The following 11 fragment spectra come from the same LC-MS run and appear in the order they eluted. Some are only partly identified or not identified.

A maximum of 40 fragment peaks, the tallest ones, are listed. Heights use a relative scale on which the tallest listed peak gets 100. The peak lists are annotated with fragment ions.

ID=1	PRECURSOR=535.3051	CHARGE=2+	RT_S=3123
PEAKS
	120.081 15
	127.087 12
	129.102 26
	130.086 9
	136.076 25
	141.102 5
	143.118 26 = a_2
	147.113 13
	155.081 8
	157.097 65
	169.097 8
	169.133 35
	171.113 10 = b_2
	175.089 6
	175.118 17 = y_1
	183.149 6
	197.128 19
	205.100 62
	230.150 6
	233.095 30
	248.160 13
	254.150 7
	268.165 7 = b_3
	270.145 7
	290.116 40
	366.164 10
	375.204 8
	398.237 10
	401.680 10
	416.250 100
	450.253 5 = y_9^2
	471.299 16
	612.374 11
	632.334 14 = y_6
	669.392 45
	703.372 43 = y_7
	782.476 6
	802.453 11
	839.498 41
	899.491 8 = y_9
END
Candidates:
- GLPVAGVETAR [moderate]
Probably co-isolated: TMGIGPVPATK, 2+, precursor 536.30. Ions: 147.113 y_1; 233.095 b_2; 248.160 y_2; 290.116 b_3; 416.250 y_4; 612.374 y_6; 669.392 y_7; 782.476 y_8; 839.498 y_9

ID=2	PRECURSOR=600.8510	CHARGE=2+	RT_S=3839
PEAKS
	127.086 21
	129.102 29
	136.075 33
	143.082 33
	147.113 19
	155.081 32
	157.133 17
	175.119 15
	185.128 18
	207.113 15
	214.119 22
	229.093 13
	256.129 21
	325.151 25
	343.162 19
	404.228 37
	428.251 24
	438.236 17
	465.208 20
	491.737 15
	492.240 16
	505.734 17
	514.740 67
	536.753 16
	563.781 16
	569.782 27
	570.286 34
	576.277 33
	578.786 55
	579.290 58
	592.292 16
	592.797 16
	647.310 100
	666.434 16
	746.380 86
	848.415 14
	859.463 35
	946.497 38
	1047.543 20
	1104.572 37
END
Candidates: unknown

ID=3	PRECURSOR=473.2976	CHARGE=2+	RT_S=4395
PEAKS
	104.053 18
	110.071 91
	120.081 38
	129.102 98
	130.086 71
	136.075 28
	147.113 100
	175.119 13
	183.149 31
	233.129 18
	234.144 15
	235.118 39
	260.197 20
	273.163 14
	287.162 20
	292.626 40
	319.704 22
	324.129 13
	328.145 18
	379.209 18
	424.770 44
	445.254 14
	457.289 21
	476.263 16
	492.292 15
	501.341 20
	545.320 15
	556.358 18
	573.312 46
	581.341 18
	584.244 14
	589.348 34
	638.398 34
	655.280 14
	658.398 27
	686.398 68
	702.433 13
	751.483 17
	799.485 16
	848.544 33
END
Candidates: unassigned

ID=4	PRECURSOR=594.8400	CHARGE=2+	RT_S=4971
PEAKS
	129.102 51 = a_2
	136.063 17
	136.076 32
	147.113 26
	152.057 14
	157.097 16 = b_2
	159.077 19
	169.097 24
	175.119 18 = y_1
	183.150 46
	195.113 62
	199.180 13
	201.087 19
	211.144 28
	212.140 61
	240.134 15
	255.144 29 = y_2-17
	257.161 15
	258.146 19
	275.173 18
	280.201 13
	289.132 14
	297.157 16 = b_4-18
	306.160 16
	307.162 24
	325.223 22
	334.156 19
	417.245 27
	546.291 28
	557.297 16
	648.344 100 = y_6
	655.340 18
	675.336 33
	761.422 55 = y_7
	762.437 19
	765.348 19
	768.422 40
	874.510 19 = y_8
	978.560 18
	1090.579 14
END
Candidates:
- VGGTLIGATFPR [high]
Mods: none
Backbone bonds with an ion: 5 of 11
From protein: N-formylglutamate amidohydrolase (hutG4, Q1LHJ7)
Residues whose order the peaks leave open: V1-G2, G3-T4, G7-P11

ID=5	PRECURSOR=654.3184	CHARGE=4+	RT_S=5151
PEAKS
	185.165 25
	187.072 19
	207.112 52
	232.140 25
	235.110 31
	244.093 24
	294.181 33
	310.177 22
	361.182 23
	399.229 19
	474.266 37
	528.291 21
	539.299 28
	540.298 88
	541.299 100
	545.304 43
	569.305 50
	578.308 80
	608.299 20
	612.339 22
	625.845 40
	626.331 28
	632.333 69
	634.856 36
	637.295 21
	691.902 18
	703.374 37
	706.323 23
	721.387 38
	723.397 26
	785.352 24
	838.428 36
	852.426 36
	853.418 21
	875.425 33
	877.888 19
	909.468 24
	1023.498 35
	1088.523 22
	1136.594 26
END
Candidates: not identified

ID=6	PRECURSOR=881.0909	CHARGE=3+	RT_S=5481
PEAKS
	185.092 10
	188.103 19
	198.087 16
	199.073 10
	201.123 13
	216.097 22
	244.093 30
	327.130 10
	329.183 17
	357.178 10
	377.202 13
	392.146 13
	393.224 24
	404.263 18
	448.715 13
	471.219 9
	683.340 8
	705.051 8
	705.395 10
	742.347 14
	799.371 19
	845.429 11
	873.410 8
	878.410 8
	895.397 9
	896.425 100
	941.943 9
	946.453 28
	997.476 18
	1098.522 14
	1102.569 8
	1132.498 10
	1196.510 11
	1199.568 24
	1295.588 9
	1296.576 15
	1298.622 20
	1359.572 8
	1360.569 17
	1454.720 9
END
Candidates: unidentified

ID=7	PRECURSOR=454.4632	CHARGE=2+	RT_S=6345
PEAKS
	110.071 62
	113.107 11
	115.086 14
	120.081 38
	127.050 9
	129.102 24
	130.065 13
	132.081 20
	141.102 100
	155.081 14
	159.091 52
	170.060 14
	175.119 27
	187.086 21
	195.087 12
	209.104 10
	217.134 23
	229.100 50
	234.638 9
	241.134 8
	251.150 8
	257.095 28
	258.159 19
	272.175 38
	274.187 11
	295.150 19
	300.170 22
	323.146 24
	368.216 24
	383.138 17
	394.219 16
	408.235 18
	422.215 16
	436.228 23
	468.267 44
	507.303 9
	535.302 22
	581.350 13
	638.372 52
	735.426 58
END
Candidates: no reliable match

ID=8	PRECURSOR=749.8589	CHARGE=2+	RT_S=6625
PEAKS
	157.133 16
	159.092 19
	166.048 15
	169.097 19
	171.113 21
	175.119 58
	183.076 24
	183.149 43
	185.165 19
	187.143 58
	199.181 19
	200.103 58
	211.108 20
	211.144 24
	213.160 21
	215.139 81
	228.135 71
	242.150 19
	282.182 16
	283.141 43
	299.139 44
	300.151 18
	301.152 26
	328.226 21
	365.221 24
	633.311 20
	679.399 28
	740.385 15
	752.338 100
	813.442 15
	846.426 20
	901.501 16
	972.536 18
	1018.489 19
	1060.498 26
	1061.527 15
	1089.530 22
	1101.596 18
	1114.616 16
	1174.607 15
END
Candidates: no confident match

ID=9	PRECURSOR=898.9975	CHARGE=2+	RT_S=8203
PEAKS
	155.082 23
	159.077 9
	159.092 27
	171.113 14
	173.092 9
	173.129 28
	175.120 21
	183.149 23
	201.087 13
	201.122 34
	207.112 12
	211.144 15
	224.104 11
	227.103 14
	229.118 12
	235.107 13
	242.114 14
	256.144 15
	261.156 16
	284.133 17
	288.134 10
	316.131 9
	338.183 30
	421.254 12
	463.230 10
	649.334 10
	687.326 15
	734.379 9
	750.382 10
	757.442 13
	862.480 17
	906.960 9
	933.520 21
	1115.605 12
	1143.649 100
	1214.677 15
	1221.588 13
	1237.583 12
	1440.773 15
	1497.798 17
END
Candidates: unknown

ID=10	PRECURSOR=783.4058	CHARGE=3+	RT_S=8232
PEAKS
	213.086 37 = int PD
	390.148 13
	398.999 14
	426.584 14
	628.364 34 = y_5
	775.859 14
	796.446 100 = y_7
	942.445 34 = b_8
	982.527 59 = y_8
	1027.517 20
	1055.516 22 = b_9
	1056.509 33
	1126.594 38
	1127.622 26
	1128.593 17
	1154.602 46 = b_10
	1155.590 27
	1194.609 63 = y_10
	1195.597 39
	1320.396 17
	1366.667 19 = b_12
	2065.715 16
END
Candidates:
- TTNDRPAWIVPDWPAPAWVR [high]
Mods: none
Backbone bonds with an ion: 6 of 19
From protein: Purine nucleoside phosphorylase (Rmet_1354, Q1LNN9)
Residues whose order the peaks leave open: T1-W8, P11-D12, P14-A15, P16-R20

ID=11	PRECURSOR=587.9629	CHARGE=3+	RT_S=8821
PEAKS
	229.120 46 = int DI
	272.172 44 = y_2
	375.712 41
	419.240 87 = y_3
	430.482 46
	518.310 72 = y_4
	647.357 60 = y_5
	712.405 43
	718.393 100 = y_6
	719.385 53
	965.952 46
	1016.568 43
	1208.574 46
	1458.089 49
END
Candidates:
- LMAELEEDIAEVFPR [high]
Mods: none
Backbone bonds with an ion: 5 of 14
From protein: Phosphoenolpyruvate carboxylase (ppc, Q1LJQ3)
Residues whose order the peaks leave open: L1-I9, P14-R15

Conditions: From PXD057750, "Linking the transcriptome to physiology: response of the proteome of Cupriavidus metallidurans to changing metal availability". Source species: Cupriavidus metallidurans CH34. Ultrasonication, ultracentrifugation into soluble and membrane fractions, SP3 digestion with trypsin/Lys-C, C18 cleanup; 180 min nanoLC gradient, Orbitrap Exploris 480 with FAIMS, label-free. The sample: medium: Tris-buffered mineral salt medium with sodium gluconate. The protease used was trypsin. Measured on Orbitrap Exploris 480 (HCD).